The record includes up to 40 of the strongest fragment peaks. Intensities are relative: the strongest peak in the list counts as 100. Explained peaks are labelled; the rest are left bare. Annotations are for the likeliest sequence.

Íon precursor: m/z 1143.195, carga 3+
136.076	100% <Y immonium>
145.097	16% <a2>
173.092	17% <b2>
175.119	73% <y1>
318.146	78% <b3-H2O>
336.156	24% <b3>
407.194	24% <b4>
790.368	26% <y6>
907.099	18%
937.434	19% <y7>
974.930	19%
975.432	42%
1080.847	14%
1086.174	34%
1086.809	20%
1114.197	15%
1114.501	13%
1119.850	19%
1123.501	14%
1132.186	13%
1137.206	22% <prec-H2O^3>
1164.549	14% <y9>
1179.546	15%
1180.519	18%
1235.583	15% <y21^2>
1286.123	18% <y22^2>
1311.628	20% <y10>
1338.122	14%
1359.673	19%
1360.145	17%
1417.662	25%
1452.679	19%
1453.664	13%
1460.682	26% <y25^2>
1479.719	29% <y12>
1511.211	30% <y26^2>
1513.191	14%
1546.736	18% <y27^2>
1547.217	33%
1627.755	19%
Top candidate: ATYATSDFTLLELNNAANPAFNLFWAGWDR plus a calcium ion in place of two protons (+37.947 Da), site not determined
Estimated probability: 0.40
Next best: nothing close
Measured neutral mass: 3426.563 Da

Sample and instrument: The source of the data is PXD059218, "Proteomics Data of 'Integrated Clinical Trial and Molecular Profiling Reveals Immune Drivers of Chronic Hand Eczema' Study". The analysed material came from Homo sapiens. Sample details: material: skin. Digestion protease: trypsin. Spectra were acquired by HCD fragmentation; the instrument was Orbitrap Exploris 480.